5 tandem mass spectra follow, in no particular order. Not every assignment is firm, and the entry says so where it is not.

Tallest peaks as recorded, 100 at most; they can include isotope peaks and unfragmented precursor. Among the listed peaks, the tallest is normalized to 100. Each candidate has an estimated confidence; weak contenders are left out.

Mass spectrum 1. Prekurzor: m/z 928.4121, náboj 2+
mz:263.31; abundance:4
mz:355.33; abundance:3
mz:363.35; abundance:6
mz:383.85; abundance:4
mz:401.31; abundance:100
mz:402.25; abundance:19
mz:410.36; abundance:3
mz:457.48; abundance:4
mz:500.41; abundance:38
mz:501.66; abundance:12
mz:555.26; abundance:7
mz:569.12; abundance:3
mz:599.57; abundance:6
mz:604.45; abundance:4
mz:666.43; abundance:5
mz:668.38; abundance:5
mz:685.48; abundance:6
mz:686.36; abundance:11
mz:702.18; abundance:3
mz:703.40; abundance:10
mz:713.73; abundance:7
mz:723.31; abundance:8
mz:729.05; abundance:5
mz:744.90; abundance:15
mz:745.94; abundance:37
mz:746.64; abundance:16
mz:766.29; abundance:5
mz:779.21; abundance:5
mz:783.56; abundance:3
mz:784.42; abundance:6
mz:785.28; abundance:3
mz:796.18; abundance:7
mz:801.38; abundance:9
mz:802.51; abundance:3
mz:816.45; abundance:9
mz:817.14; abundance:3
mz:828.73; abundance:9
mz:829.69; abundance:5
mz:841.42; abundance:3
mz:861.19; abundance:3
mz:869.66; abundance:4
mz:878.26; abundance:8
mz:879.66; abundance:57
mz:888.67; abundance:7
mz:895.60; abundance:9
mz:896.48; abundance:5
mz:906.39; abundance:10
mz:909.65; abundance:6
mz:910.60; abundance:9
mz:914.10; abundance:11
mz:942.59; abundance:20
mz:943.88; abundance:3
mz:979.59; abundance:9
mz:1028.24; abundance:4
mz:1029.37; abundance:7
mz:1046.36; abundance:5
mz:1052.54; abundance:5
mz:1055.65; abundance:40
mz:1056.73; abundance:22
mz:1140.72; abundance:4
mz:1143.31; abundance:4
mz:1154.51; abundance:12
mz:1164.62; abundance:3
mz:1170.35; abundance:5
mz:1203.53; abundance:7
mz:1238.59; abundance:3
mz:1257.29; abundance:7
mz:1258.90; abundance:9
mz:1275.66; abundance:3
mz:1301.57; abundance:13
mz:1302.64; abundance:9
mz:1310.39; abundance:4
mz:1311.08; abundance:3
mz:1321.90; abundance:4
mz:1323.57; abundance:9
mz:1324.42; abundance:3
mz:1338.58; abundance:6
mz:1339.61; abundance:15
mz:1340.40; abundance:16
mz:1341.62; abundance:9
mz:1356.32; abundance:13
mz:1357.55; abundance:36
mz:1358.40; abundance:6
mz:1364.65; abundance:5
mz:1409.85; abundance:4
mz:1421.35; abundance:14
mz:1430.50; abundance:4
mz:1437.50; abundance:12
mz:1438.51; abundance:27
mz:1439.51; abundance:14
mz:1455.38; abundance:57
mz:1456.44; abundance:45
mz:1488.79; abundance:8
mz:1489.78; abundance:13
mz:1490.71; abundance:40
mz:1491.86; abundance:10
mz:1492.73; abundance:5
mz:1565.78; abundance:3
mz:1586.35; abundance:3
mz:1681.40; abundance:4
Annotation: y3 +PER (401.31) | y4 +V (500.41) | y8 (942.59) | y9 +L (1055.65) | y10 +V (1154.51) | y11 +F (1301.57) | b5 (555.26) | b6 +F (702.18) | b7 +V (801.38) | b9 +LN (1028.24) | b10 +D (1143.31) | b11 +N (1257.29) | b12 +V (1356.32) | b13 +V (1455.38) | b7-H3PO4 (703.40) | b7-NH3 (784.42) | b8-H3PO4 (816.45) | b12-H2O (1338.58) | b12-NH3 (1339.61) | b13-H3PO4 (1357.55) | b13-H2O (1437.50) | b13-NH3 (1438.51) | precursor-H3PO4²⁺ (879.66) | y3+i (402.25) | b7-NH3+i (785.28) | b7+i (802.51) | y9+i (1056.73) | y11+i (1302.64) | b13-H3PO4+i (1358.40) | b13-NH3+i (1439.51) | b13+i (1456.44)
Best match: S(+79.97)NSGEFVLNDNVVPER (confidence 60%) / SNS(+79.97)GEFVLNDNVVPER (confidence 35%)

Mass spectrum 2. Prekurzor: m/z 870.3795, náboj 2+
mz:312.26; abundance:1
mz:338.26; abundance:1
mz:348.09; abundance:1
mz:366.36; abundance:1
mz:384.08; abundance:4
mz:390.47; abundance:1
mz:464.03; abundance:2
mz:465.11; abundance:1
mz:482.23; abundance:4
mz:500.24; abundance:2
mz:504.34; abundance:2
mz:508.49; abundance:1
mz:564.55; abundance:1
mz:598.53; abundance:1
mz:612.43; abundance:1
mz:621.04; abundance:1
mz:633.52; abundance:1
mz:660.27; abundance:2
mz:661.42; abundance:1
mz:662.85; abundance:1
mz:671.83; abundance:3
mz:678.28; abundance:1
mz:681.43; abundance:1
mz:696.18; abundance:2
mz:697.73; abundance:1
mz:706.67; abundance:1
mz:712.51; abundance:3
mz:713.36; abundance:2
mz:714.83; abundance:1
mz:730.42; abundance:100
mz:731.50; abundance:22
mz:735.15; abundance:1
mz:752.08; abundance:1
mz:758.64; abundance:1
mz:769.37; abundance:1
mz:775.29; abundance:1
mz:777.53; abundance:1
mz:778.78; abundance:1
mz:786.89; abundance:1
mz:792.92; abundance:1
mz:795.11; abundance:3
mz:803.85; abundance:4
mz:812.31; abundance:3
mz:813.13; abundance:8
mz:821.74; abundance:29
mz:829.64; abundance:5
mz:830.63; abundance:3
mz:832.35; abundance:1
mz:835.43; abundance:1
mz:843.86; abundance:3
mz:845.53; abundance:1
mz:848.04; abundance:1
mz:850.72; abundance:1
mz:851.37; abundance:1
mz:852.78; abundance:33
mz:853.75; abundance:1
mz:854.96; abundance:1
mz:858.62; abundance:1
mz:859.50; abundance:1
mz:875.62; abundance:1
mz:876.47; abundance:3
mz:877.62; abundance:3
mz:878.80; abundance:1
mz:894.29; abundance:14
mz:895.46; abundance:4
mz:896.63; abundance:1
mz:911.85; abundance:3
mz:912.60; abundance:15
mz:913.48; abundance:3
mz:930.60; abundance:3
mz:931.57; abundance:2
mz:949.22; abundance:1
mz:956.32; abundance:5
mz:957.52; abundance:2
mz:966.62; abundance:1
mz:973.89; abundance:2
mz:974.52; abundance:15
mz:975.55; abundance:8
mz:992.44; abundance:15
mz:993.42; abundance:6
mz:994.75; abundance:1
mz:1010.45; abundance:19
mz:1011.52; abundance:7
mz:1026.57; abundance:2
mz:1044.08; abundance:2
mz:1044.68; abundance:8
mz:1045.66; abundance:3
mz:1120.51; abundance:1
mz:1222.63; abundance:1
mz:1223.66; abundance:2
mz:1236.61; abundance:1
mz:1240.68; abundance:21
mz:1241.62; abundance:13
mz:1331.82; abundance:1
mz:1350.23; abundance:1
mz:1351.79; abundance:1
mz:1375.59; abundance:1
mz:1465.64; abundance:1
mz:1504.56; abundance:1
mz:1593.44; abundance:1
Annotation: y5 (504.34) | y7 +PE (730.42) | y9 +TV (930.60) | y10 +N (1044.68) | y12 +PV (1240.68) | b5 (500.24) | b10 (1010.45) | b5-H2O (482.23) | b9-NH3 (894.29) | b10-H2O (992.44) | b10-H3PO4 or y9-H2O (912.60) | precursor-H3PO4²⁺ (821.74) | y7+i (731.50) | b9-NH3+i (895.46) | y9+i (931.57) | b10+i (1011.52) | y10+i (1045.66) | y12+i (1241.62)
Best match: S(+79.97)GSSTPVNTVPENDGAK (confidence 50%) / SGS(+79.97)STPVNTVPENDGAK (confidence 40%) / SGSS(+79.97)TPVNTVPENDGAK (confidence 5%)
Protein match: Calcium-dependent lipid-binding protein (CLB, Q9LEX1)
Location: 492-508
Protein's organism: Arabidopsis thaliana

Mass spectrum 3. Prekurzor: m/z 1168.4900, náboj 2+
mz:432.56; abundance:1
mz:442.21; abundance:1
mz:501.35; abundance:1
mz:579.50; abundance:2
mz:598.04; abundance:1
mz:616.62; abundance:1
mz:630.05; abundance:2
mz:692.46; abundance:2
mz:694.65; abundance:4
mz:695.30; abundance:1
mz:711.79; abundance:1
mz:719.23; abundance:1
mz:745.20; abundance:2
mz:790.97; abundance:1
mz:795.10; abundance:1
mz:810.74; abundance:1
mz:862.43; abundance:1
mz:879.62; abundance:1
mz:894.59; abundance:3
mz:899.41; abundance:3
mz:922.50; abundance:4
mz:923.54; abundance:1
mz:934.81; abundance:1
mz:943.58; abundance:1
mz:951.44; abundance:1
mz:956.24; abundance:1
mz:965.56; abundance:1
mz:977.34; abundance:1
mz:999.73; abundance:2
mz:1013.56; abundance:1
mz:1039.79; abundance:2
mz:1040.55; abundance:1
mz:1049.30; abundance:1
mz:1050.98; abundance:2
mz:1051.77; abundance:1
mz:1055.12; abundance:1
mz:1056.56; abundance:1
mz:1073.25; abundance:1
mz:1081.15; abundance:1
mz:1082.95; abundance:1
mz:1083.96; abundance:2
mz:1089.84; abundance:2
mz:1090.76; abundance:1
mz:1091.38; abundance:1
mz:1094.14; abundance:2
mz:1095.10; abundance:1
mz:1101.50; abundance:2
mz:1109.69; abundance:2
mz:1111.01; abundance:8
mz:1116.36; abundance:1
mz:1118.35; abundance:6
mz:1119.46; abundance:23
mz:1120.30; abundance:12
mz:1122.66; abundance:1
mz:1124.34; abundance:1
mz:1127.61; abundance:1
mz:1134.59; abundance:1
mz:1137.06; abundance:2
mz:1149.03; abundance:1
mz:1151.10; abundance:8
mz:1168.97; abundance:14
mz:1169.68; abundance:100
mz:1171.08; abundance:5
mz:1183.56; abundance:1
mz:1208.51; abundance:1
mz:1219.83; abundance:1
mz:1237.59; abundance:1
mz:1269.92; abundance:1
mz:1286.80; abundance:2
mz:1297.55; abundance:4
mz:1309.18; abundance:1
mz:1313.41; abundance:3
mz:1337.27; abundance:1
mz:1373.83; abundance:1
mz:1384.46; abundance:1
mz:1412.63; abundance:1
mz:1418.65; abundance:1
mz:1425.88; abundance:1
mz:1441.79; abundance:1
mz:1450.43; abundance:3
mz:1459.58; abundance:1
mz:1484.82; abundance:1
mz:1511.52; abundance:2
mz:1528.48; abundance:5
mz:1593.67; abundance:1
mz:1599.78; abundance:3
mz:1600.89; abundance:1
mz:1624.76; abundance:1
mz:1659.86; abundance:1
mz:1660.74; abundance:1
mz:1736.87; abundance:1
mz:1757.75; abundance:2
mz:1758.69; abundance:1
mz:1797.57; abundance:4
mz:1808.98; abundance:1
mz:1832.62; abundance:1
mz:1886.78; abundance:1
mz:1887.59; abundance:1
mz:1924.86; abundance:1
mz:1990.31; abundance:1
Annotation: y5 (579.50) | y6 +D (694.65) | y8 +LD (922.50) | y11 +M(+15.99)DE (1313.41) | y12 +Q (1441.79) | y13 +S (1528.48) | y14 +A (1599.78) | y16 +PT (1797.57) | y16²⁺ (899.41) | y19²⁺ +VNS(+79.97) (1089.84) | b16 (1757.75) | y20-H3PO4²⁺ (1083.96) | b7-H2O (719.23) | b15-H2O (1624.76) | b16-H3PO4 (1659.86) | b17-H2O (1886.78) | precursor-H3PO4²⁺ (1119.46) | y8+i (923.54) | y14+i (1600.89) | b16-H3PO4+i (1660.74) | b16+i (1758.69) | b17-H2O+i (1887.59)
Best match: ASVNS(+79.97)PTASQM(+15.99)DELDDFSIGR (confidence 85%) / AS(+79.97)VNSPTASQM(+15.99)DELDDFSIGR (confidence 15%)
Molecular formula: C92H147N26O41PS
Precursor error: -0.9 ppm
Stretches of unproven order: A1-S2, V3-S5, P6-T7, M11-E13, L14-D15, F17-R21

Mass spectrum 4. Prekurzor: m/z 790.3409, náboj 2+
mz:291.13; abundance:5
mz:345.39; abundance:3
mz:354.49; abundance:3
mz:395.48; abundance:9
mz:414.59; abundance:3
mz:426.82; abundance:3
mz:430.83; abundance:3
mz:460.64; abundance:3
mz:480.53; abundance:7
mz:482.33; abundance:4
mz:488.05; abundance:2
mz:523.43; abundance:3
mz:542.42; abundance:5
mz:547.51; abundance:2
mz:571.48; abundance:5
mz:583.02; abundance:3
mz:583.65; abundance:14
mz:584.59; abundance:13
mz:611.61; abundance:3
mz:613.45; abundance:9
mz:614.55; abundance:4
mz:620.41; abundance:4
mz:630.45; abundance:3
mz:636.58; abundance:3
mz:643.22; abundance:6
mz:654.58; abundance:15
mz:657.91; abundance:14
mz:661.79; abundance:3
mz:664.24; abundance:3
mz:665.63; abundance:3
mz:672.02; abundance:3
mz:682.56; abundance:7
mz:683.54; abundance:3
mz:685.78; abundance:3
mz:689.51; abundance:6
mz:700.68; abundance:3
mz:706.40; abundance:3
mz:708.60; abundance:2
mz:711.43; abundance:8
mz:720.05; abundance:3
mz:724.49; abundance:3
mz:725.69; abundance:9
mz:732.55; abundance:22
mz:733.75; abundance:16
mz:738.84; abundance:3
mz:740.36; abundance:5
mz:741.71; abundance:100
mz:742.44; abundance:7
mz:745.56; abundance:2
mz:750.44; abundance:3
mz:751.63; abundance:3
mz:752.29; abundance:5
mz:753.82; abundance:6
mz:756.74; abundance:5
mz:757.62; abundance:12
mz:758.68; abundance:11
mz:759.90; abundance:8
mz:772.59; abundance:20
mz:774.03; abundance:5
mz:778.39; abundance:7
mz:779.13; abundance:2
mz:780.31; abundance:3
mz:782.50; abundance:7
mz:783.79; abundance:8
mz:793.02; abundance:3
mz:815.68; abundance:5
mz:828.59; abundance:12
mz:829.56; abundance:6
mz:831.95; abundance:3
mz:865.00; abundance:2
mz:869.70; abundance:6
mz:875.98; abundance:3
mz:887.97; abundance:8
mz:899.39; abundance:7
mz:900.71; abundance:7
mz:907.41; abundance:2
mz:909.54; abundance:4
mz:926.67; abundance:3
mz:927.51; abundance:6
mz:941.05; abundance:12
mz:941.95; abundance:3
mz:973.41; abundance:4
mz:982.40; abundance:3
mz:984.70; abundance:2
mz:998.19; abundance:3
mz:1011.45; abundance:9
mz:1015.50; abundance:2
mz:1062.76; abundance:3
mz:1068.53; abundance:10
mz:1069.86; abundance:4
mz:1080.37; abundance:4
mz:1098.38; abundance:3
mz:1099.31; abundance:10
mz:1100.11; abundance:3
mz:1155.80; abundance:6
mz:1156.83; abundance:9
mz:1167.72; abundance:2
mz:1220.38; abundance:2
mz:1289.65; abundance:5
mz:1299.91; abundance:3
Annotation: y3 +GYR (395.48) | y4 +S (482.33) | y5 +T (583.65) | y6 +A (654.58) | y7 +A (725.69) | y9 +SG (869.70) | y11 +QA (1068.53) | y12 +S (1155.80) | b7 (711.43) | b10 +SGA (926.67) | y6-H2O (636.58) | y7-NH3 (708.60) | b5-H3PO4 (414.59) | b6-H3PO4 (542.42) | b7-H3PO4 (613.45) | b8-H3PO4 (700.68) | b9-H3PO4 (757.62) | b10-H3PO4 (828.59) | b10-NH3 (909.54) | b13-H2O (1167.72) | precursor-H3PO4²⁺ (741.71) | b7-H3PO4+i (614.55) | b10-H3PO4+i (829.56)
Best match: S(+79.97)VSASQASGAATSGYR (confidence 50%) / SVSAS(+79.97)QASGAATSGYR (confidence 35%) / SVS(+79.97)ASQASGAATSGYR (confidence 10%)
Protein match: Protein TONNEAU 1b (TON1B, Q9FQ24)
Location: 187-202
Protein's organism: Arabidopsis thaliana

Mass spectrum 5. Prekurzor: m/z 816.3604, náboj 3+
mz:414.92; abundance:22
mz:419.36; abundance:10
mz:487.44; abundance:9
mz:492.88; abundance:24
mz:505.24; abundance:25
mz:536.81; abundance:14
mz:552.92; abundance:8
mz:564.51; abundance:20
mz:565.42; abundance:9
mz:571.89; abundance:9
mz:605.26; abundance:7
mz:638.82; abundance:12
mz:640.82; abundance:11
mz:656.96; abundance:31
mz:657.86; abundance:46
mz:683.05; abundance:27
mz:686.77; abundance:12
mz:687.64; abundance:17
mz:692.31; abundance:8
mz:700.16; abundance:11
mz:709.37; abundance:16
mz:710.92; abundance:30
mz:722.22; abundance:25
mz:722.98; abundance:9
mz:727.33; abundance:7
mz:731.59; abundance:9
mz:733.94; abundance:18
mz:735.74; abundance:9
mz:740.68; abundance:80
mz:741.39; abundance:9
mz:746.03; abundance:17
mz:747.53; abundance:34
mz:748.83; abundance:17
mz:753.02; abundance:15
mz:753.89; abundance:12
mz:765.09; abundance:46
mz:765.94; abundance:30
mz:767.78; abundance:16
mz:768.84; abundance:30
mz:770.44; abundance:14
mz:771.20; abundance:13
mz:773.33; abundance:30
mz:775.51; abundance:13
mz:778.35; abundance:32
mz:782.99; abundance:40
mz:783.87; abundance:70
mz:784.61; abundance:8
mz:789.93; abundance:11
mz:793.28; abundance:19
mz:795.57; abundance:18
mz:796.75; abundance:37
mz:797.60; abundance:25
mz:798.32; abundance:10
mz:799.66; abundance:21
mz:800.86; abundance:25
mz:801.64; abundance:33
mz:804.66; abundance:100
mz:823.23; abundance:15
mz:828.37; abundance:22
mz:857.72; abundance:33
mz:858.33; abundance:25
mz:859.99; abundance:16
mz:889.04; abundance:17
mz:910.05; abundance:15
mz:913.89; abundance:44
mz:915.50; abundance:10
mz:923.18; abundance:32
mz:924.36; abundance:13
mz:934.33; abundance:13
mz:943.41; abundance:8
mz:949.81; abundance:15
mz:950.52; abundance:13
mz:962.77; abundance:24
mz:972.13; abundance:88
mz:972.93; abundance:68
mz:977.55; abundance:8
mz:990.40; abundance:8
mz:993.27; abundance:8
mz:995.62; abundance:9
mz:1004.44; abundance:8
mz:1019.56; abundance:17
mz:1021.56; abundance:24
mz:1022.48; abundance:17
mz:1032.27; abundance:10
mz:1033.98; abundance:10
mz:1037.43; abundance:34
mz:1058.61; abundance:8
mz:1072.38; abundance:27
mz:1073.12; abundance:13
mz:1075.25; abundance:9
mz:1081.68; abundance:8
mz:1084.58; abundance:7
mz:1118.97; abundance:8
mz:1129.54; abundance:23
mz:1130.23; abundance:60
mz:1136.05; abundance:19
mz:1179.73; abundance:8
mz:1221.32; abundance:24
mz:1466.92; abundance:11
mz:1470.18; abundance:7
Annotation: y8 (828.37) | y8²⁺ (414.92) | y13²⁺ (656.96) | y14²⁺ +S(+79.97) (740.68) | y16²⁺ +SF (857.72) | y18²⁺ +ND (972.13) | y19²⁺ +V (1021.56) | y21²⁺ +DT (1129.54) | b4 (505.24) | y15-H3PO4²⁺ (765.09) | y18-H3PO4²⁺ (923.18) | b20-H2O²⁺ (1084.58) | y7 or y14-H2O²⁺ (731.59) | precursor-H3PO4³⁺ (783.87)
Best match: (+42.01)-M(+15.99)DTVNDSFS(+79.97)PGSSRPSPATLSR (confidence 85%) / (+42.01)-M(+15.99)DTVNDS(+79.97)FSPGSSRPSPATLSR (confidence 10%)
Molecular formula: C97H156N29O41PS
Precursor error: +5.0 ppm
Stretches of unproven order: D2-T3, N5-D6, S7-F8, P10-R14, P15-R22

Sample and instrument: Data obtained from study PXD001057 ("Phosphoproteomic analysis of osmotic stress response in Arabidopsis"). Source species: Arabidopsis thaliana. The instrument used was LTQ Orbitrap. Fragments were measured at unit resolution, so match them within 0.5 m/z.